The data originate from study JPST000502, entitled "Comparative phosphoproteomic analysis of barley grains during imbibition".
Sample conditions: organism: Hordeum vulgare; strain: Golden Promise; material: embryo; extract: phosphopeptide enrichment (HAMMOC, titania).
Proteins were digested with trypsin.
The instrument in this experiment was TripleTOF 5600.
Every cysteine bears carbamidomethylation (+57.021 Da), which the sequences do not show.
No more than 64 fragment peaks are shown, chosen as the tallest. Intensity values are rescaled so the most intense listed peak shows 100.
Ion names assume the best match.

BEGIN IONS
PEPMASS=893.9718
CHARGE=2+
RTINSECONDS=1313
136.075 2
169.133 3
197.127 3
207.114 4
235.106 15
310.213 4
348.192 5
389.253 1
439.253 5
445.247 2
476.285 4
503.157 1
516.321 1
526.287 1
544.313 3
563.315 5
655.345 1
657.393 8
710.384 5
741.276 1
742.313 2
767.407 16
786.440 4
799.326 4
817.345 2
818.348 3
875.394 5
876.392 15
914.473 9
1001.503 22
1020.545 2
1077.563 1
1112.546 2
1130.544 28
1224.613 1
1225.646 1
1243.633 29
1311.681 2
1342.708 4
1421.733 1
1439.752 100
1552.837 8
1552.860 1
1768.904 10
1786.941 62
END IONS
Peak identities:
1439.752	y13
1786.941	precursor
1243.633	y11
1130.544	y10
1001.503	y9
767.407	y7
235.106	b2
914.473	y8
657.393	b6
1552.837	y14
710.384	y6
348.192	b3
563.315	y5
439.253	internal PVIE
1342.708	y12
207.114	a2
476.285	y4
310.213	internal LPV
786.440	b7
197.127	internal PV
544.313	b5
169.133	internal PV-CO
1020.545	b9
136.075	immonium Y
1112.546	y10-H2O
1311.681	b12
445.247	b4
1224.613	b11
516.321	a5
389.253	y3
1421.733	y13-H2O
1077.563	b10
526.287	internal PVIES
Likeliest peptide: AYLPVIESFGFSSTLR
Certainty: 99%
Molecular formula: C84H127N19O24; Precursor mass error: -0.6 ppm; Bond coverage: 12 of 15; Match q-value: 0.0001; Neutral mass: 1785.929 Da; Order taken from the database: A1-Y2, T14-R16